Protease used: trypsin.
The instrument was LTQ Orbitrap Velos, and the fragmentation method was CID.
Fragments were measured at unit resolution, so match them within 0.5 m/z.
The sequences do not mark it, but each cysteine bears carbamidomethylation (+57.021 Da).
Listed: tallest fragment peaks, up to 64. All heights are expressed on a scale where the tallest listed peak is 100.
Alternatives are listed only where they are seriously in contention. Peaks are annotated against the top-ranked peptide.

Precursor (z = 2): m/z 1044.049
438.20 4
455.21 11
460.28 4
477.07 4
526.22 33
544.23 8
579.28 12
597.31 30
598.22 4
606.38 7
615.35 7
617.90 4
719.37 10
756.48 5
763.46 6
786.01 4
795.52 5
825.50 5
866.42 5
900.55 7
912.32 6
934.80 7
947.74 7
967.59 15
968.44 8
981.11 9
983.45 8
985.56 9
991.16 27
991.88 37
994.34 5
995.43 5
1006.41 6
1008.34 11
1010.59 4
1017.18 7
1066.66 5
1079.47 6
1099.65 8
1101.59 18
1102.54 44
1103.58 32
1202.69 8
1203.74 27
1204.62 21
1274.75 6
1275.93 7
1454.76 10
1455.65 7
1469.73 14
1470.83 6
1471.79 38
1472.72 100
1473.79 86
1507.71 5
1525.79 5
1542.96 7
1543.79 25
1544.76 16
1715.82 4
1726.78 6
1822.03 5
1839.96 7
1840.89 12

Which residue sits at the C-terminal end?
Lysine, K.

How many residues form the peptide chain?
Length: 23 residues.

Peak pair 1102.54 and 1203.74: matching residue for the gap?
Observed 101.20, residue mass 101.05, matched to threonine (T).

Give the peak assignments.
y6+ 606.38
y11+ 1102.54
y12+ +T 1203.74
y13+ +A 1274.75
y15+ +PT 1472.72
y16+ +A 1543.79
y18+ +TA 1715.82
y22++ 1008.34
b7+ 544.23
b8+ +A 615.35
b12+ 985.56
b20+ 1726.78
y15-H2O+ 1454.76
y16-H2O+ 1525.79
y16-H2O++ 763.46
y20-NH3+ 1840.89
b6-H2O+ 455.21
b7-H2O+ 526.22
b8-H2O+ 597.31
b10-H2O+ 795.52
b11-H2O+ 866.42
b12-H2O+ 967.59
b12-H2O+ isotope 968.44
y11+ isotope 1103.58
y12+ isotope 1204.62
y15+ isotope 1473.79
y16+ isotope 1544.76

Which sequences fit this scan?
1) AASAATAAPTATPAAQESGTIPK(+4) (confidence 99%)

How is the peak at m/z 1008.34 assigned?
The annotation at m/z 1008.34 is y22++, which stands for the last 22 residues (ASAATAAPTATPAAQESGTIPK), charge 2+.

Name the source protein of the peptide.
Alkyldihydroxyacetonephosphate synthase, peroxisomal (AGPS, O00116), residues 63 to 85.